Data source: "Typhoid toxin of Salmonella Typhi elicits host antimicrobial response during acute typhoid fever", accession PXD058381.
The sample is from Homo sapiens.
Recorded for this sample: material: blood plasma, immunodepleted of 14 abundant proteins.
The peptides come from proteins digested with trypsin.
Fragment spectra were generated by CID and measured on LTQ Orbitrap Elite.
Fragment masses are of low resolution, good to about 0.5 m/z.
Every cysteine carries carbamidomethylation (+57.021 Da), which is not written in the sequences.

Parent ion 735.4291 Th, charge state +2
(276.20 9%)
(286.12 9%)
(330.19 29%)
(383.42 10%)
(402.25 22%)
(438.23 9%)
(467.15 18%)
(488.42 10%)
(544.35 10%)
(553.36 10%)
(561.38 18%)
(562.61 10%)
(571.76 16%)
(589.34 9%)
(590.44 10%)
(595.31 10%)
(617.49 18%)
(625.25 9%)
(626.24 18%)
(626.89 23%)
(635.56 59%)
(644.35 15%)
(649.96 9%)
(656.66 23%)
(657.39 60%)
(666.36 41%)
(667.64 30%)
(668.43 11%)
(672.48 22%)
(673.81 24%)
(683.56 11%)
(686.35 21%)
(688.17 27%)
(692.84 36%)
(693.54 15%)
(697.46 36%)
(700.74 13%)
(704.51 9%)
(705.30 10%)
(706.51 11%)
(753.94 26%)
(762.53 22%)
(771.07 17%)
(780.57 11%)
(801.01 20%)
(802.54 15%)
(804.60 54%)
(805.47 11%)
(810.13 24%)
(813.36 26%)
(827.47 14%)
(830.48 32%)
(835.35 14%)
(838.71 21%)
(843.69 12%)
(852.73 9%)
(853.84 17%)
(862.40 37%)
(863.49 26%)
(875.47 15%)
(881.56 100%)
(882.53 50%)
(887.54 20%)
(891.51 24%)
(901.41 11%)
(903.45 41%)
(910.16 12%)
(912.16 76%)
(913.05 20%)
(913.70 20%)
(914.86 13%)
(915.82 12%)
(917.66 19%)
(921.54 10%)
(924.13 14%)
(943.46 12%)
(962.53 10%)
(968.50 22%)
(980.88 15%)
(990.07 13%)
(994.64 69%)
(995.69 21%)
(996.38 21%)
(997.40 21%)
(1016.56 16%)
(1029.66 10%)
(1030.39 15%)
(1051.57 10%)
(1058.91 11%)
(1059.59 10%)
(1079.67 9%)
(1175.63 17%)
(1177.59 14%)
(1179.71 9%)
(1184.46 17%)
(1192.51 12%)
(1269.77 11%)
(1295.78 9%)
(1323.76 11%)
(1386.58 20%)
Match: (+27.99)-IALGGLLFPASNLR
Estimated probability: 40%
Not ruled out: anything else 60%
Precursor neutral mass: 1468.844 Da
Labelled peaks:
* 657.39 = y6
* 804.60 = y7
* 666.36 = b7
* 813.36 = b8
* 402.25 = y3
* 917.66 = y8
* 805.47 = y7 isotope
* 553.36 = b6
* 1295.78 = b13